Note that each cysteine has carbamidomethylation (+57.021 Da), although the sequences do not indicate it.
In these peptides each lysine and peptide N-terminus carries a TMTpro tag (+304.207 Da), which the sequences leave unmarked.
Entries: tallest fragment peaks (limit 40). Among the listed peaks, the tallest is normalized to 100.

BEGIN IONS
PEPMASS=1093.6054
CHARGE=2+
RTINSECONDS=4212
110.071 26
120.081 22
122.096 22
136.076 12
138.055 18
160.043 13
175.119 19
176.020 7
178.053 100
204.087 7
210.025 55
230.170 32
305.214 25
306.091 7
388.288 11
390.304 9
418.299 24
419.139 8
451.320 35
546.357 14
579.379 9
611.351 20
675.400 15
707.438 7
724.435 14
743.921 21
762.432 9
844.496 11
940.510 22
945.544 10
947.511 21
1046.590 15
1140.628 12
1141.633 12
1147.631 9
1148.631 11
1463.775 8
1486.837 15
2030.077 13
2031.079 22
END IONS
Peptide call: LQESGQVTVSELCK - 99%
PTMs: only the fixed ones | Monoisotopic mass: 2185.1910 Da | Precursor error: +2.4 ppm | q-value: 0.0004 | From protein: E3 UFM1-protein ligase 1 (Ufl1, Q8CCJ3) | Position in protein: 131-144 | Precursor neutral mass: 2185.196 Da | Order not fixed by the main ion series: G5-Q6, S10-E11
Peaks accounted for:
- 305.214: intact tag
- 390.304: a1
- 418.299: b1
- 451.320: y1
- 546.357: b2
- 611.351: y2
- 675.400: b3
- 724.435: y3
- 762.432: b4
- 940.510: y5
- 947.511: b6
- 1046.590: b7
- 1140.628: y7
- 1141.633: y7 M+1
- 1147.631: b8
- 1148.631: b8 M+1

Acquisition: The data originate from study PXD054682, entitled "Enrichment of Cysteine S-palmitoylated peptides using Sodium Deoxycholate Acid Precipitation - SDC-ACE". Species listed for the study: Acyrthosiphon pisum and Mus musculus. Experimental condition: material: tissue membrane protein fraction (pooled TMT mix of six tissues); tmt channels: kidney, heart, brain, liver, brown adipose tissue, white adipose tissue (2 replicates each), tissue mixture; extract: SDC-ACE enriched de-palmitoylated peptides; method: TMTpro labelling, high pH RP fractionation, Orbitrap Exploris 480, HCD; fraction: high pH fraction 04. Peptides were produced with trypsin as the protease. Acquired with HCD fragmentation.